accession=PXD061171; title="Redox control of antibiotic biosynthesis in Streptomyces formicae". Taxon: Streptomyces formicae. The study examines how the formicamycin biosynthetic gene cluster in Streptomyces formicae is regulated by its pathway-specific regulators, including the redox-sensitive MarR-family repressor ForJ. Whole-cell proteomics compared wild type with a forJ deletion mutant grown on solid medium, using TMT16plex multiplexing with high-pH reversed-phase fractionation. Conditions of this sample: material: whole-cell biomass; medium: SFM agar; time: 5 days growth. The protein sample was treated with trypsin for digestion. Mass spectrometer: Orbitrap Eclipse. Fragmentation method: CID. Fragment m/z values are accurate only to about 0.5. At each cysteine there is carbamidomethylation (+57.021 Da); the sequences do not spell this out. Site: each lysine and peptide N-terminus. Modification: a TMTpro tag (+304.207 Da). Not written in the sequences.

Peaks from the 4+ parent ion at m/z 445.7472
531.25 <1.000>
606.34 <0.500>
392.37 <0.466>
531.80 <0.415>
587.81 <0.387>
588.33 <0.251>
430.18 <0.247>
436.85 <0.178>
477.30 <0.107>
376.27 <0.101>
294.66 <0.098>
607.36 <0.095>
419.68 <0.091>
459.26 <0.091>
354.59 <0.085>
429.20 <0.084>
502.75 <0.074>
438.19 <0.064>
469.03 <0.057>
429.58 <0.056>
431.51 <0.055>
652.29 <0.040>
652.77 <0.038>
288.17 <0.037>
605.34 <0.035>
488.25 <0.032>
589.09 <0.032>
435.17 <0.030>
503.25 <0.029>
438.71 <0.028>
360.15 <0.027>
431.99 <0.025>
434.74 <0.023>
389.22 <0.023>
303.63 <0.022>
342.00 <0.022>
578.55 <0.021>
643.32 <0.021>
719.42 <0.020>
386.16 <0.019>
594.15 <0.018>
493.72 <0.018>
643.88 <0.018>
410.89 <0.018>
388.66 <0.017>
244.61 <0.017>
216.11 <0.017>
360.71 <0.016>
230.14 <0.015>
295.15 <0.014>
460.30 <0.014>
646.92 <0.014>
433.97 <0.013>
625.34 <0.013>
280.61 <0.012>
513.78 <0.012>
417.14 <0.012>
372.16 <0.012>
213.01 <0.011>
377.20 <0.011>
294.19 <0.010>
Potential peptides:
  ATELGEHLHAELR: very strong
Mods: only the fixed ones
Chemical formula: C71[13C]7H127N21[15N]2O24
Theoretical neutral mass: 1778.9600 Da
Cleavages seen: 8 of 12
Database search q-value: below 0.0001
Protein match: ornithine aminotransferase (KY5_4935c, A0A291QES3)
Species: Streptomyces formicae
Measured neutral mass: 1778.960 Da
Order taken from the database: H7-H9, A10-E11, L12-R13
Peaks accounted for:
* 288.17 = y2
* 488.25 = y4
* 438.19 = y7++
* 502.75 = y8++
* 531.25 = y9++
* 354.59 = y9+++
* 587.81 = y10++
* 392.37 = y10+++
* 652.29 = y11++
* 376.27 = b1
* 477.30 = b2
* 606.34 = b3
* 719.42 = b4
* 459.26 = b2-H2O
* 429.20 = y7-H2O++ or y11-H2O+++
* 377.20 = b1 M+1
* 460.30 = b2-H2O M+1
* 607.36 = b3 M+1